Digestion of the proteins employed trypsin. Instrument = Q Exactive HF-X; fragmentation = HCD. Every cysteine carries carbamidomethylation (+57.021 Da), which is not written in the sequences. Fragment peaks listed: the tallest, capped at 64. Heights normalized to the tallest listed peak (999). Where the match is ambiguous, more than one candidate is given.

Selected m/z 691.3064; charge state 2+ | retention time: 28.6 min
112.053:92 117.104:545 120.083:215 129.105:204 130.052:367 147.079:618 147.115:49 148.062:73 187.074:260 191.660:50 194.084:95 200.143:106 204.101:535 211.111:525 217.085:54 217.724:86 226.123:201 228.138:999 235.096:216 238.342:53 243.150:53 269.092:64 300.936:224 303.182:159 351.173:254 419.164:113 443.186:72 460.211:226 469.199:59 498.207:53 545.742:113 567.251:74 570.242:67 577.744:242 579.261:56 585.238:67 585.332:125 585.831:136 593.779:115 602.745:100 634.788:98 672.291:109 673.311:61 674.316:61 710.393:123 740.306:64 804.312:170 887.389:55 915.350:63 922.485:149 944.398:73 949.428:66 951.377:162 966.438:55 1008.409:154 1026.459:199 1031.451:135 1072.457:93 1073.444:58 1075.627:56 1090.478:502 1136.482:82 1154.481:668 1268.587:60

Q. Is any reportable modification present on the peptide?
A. Yes, it bears oxidation on M4 and oxidation on M9.

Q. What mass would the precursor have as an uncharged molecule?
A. Using (m/z − 1.00728) × 2, the mass is 1380.598 Da.

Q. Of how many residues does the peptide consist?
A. 12 amino acid residues.

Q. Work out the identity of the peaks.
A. 120.083: imm(F), 130.052: y1-NH3, 147.079: y1, 187.074: y2-NH3, 200.143: a2, 204.101: y2, 211.111: b2-NH3, 226.123: int(QP), 228.138: b2, 351.173: y3, 498.207: y4, 545.742: y10-CH4SO++, 570.242: int(PM[Oxidation]HST), 577.744: y10++, 585.238: y5, 1031.451: b9, 1090.478: y10-CH4SO, 1154.481: y10

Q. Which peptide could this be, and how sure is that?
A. VQPM[Oxidation]HSTSM[Oxidation]FGQ
Estimated confidence: 99%

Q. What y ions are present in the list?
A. y1, y2, y3, y4, y5 and y10.

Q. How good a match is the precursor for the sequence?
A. We calculate m/z 691.2974, so the error is +13.0 ppm.

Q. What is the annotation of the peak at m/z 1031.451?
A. m/z 1031.451 corresponds to b9, i.e. the first 9 residues (VQPMHSTSM), charge 1+.